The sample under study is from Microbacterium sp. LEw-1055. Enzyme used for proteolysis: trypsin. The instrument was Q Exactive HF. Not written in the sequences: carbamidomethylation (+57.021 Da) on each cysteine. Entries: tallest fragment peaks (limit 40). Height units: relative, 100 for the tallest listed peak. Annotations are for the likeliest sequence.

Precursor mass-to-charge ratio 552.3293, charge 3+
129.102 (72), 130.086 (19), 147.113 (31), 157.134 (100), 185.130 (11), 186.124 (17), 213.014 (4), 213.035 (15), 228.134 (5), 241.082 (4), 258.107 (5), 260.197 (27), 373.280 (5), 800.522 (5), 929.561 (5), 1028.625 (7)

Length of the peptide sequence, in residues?
Residue count: 15.

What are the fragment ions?
147.11 → y(1) +K
260.20 → y(2) +I
373.28 → y(3) +I
800.52 → y(7)
929.56 → y(8) +E
1028.63 → y(9) +V
185.13 → b(2) +AL
129.10 → y(1)-H2O
130.09 → y(1)-NH3
157.13 → a(2)
186.12 → internal-GK
228.13 → internal-LN
258.11 → internal-QE

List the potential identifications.
1) ALQEGKVESLNLIIK, 0.99